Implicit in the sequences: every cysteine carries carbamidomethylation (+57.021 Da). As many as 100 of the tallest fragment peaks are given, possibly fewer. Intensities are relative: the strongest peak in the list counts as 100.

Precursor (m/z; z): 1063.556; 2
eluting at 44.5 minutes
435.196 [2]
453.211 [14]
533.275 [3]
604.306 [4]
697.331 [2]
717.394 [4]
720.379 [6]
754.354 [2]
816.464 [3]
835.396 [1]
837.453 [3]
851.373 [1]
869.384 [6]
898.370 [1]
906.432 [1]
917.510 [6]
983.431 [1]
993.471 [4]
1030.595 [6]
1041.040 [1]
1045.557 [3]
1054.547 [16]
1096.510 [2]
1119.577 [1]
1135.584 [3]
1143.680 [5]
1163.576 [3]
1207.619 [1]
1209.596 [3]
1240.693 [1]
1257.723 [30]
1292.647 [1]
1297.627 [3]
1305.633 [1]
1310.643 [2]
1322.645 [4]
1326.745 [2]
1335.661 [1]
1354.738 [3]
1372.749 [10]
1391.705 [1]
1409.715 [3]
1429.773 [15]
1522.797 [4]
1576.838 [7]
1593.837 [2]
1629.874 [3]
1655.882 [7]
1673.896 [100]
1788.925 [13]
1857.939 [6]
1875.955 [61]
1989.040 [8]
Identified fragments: y5 = 533.28 | y6 = 604.31 | y7 = 717.39 | y8 = 816.46 | y9 = 917.51 | y10 = 1030.60 | y11 = 1143.68 | y12 = 1257.72 | y13 = 1372.75 | y14 = 1429.77 | y15 = 1576.84 | y16 = 1673.90 | y16++ = 837.45 | y17 = 1788.93 | y18 = 1875.96 | y19 = 1989.04 | b4 = 453.21 | b6 = 697.33 | b7 = 754.35 | b8 = 869.38 | b9 = 983.43 | b10 = 1096.51 | b11 = 1209.60 | b12 = 1310.64 | b13 = 1409.72 | b14 = 1522.80 | b15 = 1593.84 | y12-NH3 = 1240.69 | y13-H2O = 1354.74 | y16-H2O = 1655.88 | y18-H2O = 1857.94 | b8-H2O = 851.37 | b13-H2O = 1391.71 | parent-H2O++ = 1054.55
Best hit: HLSDPFGN[Deamidated]NLLTVIAGTAER - 99%
Mods: deamidation on N8; Chemical formula: C93H148N26O31; Monoisotopic mass: 2125.0804 Da; Bond coverage: 15 of 19

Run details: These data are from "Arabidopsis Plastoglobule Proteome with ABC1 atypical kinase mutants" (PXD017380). This sample is of Arabidopsis thaliana origin. Sample conditions: strain: Col-0; time: 2.5 weeks growth; medium: soil, 16 hour photoperiod. Cleaved with trypsin. The measurements were made on Q Exactive.